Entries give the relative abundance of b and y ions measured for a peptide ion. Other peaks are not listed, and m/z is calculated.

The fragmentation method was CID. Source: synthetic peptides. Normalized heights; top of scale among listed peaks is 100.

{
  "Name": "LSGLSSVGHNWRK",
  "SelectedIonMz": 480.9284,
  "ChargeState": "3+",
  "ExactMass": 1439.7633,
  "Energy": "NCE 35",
  "peak_list": [[147.113,1,"y1"],[152.111,1,"y2++"],[201.123,9,"b2"],[245.150,1,"y3++"],[258.145,1,"b3"],[302.172,1,"y4++"],[303.214,1,"y2"],[371.229,3,"b4"],[399.212,1,"y6++"],[448.746,4,"y7++"],[476.746,1,"b10++"],[489.293,1,"y3"],[492.262,3,"y8++"],[535.778,14,"y9++"],[545.293,1,"b6"],[569.786,1,"b11++"],[592.320,3,"y10++"],[603.336,1,"y4"],[620.831,100,"y11++"],[644.361,1,"b7"],[647.836,3,"b12++"],[664.347,51,"y12++"],[701.383,1,"b8"],[740.395,1,"y5"],[797.417,1,"y6"],[838.442,1,"b9"],[896.485,1,"y7"],[983.517,1,"y8"],[1070.549,1,"y9"]]
}

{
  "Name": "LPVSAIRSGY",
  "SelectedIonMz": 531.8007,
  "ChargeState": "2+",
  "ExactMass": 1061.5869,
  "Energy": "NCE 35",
  "peak_list": [[182.081,2,"y1"],[211.144,12,"b2"],[239.103,1,"y2"],[298.164,1,"y5++"],[310.213,9,"b3"],[326.135,2,"y3"],[333.682,1,"y6++"],[369.237,3,"b7++"],[377.198,1,"y7++"],[397.245,4,"b4"],[412.753,1,"b8++"],[426.732,6,"y8++"],[441.264,4,"b9++"],[468.282,8,"b5"],[475.259,100,"y9++"],[482.236,12,"y4"],[581.366,4,"b6"],[595.320,26,"y5"],[666.357,20,"y6"],[737.467,4,"b7"],[753.389,64,"y7"],[824.499,1,"b8"],[852.457,32,"y8"],[881.520,2,"b9"],[949.510,7,"y9"]]
}

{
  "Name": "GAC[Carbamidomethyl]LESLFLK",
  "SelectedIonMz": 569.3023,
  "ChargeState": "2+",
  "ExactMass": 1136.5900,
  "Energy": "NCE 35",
  "peak_list": [[260.197,7,"y2"],[289.096,22,"b3"],[304.194,1,"y5++"],[402.181,11,"b4"],[407.265,25,"y3"],[425.258,1,"y7++"],[505.273,100,"y8++"],[520.349,11,"y4"],[531.223,15,"b5"],[540.792,2,"y9++"],[607.381,29,"y5"],[618.255,7,"b6"],[731.339,14,"b7"],[736.424,49,"y6"],[849.508,44,"y7"],[878.408,11,"b8"],[991.492,19,"b9"],[1009.539,7,"y8"]]
}

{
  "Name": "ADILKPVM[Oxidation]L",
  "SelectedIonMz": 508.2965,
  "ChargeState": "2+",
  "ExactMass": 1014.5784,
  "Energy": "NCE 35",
  "peak_list": [[187.071,6,"b2"],[279.137,16,"y2"],[300.155,43,"b3"],[302.180,1,"y5++"],[319.697,1,"b6++"],[369.231,1,"b7++"],[378.206,1,"y3"],[413.239,58,"b4"],[415.264,63,"y7++"],[442.749,100,"b8++"],[475.258,49,"y4"],[541.334,18,"b5"],[603.353,76,"y5"],[638.387,1,"b6"],[716.438,72,"y6"],[737.456,20,"b7"],[829.522,18,"y7"],[884.491,29,"b8"],[944.549,1,"y8"]]
}

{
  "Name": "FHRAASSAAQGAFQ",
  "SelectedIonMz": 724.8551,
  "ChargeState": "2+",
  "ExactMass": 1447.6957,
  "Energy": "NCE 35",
  "peak_list": [[285.135,3,"b2"],[294.145,13,"y2"],[365.182,1,"y3"],[379.191,1,"b7++"],[414.709,1,"b8++"],[422.203,5,"y4"],[441.236,3,"b3"],[450.228,1,"b9++"],[512.273,2,"b4"],[514.257,3,"b10++"],[542.768,10,"b11++"],[550.262,8,"y5"],[578.286,48,"b12++"],[582.791,1,"y12++"],[583.310,10,"b5"],[621.299,5,"y6"],[651.821,100,"b13++"],[670.342,3,"b6"],[692.336,2,"y7"],[757.374,1,"b7"],[779.368,2,"y8"],[828.411,11,"b8"],[866.400,4,"y9"],[899.448,18,"b9"],[937.437,1,"y10"],[1008.474,2,"y11"],[1027.507,25,"b10"],[1084.528,5,"b11"],[1155.565,26,"b12"],[1164.576,8,"y12"],[1301.635,1,"y13"],[1302.634,7,"b13"]]
}

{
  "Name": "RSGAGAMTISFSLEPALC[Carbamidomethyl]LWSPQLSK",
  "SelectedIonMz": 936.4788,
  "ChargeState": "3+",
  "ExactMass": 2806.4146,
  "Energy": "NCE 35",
  "peak_list": [[301.162,1,"b3"],[316.153,2,"b7++"],[330.190,1,"y6++"],[347.229,4,"y3"],[372.199,1,"b4"],[423.219,2,"b9++"],[423.229,2,"y7++"],[429.220,1,"b5"],[475.287,3,"y4"],[500.258,4,"b6"],[540.269,2,"b11++"],[572.340,54,"y5"],[583.785,5,"b12++"],[616.329,7,"y10++"],[631.298,13,"b7"],[640.327,7,"b13++"],[651.847,2,"y11++"],[659.372,100,"y6"],[700.374,56,"y12++"],[704.848,30,"b14++"],[732.346,5,"b8"],[753.375,9,"b15++"],[788.893,15,"b16++"],[821.437,7,"y14++"],[845.430,81,"b9"],[845.435,81,"b17++"],[845.452,81,"y7"],[864.953,9,"y15++"],[925.450,21,"b18++"],[958.536,17,"y8"],[981.992,39,"b19++"],[982.003,39,"y17++"],[1038.545,4,"y18++"],[1075.032,97,"b20++"],[1079.530,9,"b11"],[1118.548,99,"b21++"],[1118.566,99,"y9"],[1166.562,9,"b12"],[1218.619,7,"y22++"],[1231.104,7,"b23++"],[1231.650,23,"y10"],[1279.646,16,"b13"],[1282.648,6,"y24++"],[1287.646,39,"b24++"],[1302.688,6,"y11"],[1331.162,7,"b25++"],[1399.740,39,"y12"],[1408.689,22,"b14"],[1505.742,1,"b15"],[1528.783,6,"y13"],[1576.779,1,"b16"],[1641.867,1,"y14"],[1689.863,1,"b17"],[1728.899,1,"y15"],[1849.894,1,"b18"],[1962.978,1,"b19"],[1962.999,1,"y17"]]
}